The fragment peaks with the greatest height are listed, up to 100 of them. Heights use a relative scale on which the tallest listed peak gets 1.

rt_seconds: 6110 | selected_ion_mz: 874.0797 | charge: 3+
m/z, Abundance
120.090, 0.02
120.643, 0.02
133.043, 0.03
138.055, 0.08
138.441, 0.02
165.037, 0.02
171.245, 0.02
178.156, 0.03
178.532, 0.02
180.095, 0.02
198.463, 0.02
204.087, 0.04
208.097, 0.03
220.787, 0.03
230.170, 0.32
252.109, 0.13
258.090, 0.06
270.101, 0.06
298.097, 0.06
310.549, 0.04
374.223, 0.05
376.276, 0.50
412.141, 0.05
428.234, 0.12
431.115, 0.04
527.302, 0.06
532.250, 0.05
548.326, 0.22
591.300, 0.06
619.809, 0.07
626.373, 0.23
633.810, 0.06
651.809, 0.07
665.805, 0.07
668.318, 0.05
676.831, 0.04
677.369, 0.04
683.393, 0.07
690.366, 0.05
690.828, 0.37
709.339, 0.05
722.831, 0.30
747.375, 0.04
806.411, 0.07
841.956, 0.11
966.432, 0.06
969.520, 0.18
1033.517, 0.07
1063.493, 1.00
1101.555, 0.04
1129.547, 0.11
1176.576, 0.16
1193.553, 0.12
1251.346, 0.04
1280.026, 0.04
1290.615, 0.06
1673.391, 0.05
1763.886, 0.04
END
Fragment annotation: {"y_1 +K[TMT6plex]": 376.276, "y_3 +GD": 548.326, "y_4 +E": 677.369, "y_5 +E": 806.411, "y_6 +C[Carbamidomethyl]": 966.432, "y_7 +P": 1063.493, "y_7^2": 532.250, "y_8 +I": 1176.576, "y_9 +N": 1290.615, "b_3 +[TMT6plex]-M[Oxidation]DV": 591.300, "b_4 +V": 690.366, "b_8": 1033.517, "b_9 +C[Carbamidomethyl]": 1193.553, "b_10^2 +H": 665.805, "b_11^2 +N": 722.831, "b_2-64": 428.234, "b_3-64": 527.302, "b_4-64": 626.373, "b_5-64": 683.393, "b_8-64": 969.520, "b_9-64": 1129.547, "int(HN)": 252.109, "int(PC[Carbamidomethyl])": 258.090, "int(C[Carbamidomethyl]H-28)": 270.101, "int(C[Carbamidomethyl]H)": 298.097, "int(C[Carbamidomethyl]HN)": 412.141, "imm C(cam)": 133.043, "cleaved tag": 230.170}
Peptide: [TMT6plex]-M[Oxidation]DVVGTGQC[Carbamidomethyl]HNIPC[Carbamidomethyl]EEGDK[TMT6plex] (secure)
Calculated monoisotopic mass: 2619.2133 Da | Error: +1.5 ppm | Share of listed intensity explained: 73% | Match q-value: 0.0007 | Protein match: Gamma-interferon-inducible protein 16 (IFI16, Q16666) | Precursor neutral mass: 2619.217 Da | Residues whose order the peaks leave open: M1-V3, G5-Q8, G17-D18

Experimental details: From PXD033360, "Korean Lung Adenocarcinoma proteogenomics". organism=Homo sapiens. Experimental condition: material: lung tissue; clinical group: never-smoker lung adenocarcinoma without EGFR or ALK alteration; extract: tryptic peptides, high-pH reversed-phase fraction, global proteome; fraction: 2. The protease used was trypsin. The spectra come from Q Exactive, and fragmentation was by HCD.